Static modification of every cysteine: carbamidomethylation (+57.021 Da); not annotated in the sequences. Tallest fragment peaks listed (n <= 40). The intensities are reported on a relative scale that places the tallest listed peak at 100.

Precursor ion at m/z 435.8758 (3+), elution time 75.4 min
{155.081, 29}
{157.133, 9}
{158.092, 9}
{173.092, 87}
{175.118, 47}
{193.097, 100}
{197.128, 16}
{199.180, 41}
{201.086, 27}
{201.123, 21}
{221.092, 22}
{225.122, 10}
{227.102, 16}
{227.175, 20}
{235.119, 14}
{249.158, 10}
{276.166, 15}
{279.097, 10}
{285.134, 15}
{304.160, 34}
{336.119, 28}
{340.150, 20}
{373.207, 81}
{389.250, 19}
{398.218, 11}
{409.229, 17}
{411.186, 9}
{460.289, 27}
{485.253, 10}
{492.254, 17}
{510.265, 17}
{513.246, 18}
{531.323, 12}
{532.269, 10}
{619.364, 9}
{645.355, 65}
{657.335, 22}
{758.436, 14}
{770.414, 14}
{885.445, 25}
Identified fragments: 173.092 -> a2+, 201.086 -> b2+, 336.119 -> int(GYD), 373.207 -> y3+, 398.218 -> int(IFH), 492.254 -> y4-H2O+, 510.265 -> y4+, 513.246 -> int(DIFH), 657.335 -> y5+, 770.414 -> y6+, 885.445 -> y7+
Peptide call: AEGYDIFHPEK
Match confidence: 0.99
Alternatives: none in contention
Elemental formula: C60H84N14O19 | Calculated mass: 1304.6037 Da | Error: +1.4 ppm | Explained intensity: 35% | Bond coverage: 6 of 10 | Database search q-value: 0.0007 | Protein match: Glycosyltransferase 61 catalytic domain-containing protein (SPO3864, Q5LLQ7) | Protein's organism: Ruegeria pomeroyi | Measured neutral mass: 1304.606 Da

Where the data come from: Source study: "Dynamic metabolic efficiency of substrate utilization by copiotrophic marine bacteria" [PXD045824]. Species listed for the study: Alteromonas macleodii and Ruegeria pomeroyi DSS-3. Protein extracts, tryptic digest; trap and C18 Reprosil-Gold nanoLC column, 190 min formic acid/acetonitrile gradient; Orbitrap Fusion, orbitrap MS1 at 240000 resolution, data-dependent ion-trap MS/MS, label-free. Protease: trypsin. For these measurements the instrument was Orbitrap Fusion.